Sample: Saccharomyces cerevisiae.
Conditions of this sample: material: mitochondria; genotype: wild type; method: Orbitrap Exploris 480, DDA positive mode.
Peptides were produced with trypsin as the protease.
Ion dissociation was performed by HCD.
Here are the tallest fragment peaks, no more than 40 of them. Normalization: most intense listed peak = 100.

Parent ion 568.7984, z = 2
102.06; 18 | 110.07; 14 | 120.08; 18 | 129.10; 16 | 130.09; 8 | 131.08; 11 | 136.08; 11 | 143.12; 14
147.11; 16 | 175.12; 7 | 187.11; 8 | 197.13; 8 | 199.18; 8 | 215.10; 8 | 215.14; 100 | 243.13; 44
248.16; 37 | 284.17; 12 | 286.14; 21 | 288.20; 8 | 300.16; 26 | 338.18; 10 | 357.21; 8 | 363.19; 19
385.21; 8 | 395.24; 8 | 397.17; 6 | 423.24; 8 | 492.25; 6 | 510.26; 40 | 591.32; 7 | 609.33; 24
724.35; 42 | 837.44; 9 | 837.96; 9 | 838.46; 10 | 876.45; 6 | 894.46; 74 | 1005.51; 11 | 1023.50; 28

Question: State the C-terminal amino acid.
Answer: Lysine (K).

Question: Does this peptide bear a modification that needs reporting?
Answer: No, nothing to report.

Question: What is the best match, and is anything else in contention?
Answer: LEGIDVFDTK [0.99]

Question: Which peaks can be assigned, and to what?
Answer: 102.06 -> imm. E, 120.08 -> imm. F, 129.10 -> y1-H2O, 130.09 -> y1-NH3, 147.11 -> y1, 187.11 -> int(DV-CO), 215.10 -> int(DV), 215.14 -> a2, 243.13 -> b2, 248.16 -> y2, 286.14 -> int(GID), 300.16 -> b3, 363.19 -> y3, 385.21 -> int(GIDV), 492.25 -> y4-H2O, 510.26 -> y4, 591.32 -> y5-H2O, 609.33 -> y5, 724.35 -> y6, 837.44 -> y7, 876.45 -> y8-H2O, 894.46 -> y8, 1023.50 -> y9

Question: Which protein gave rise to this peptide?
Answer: Cytochrome c oxidase subunit 4, mitochondrial (COX4, P04037), residues 75 to 84.

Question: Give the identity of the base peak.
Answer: Peak at m/z 215.14, assigned a2: the first 2 residues (LE), charge 1+, minus CO.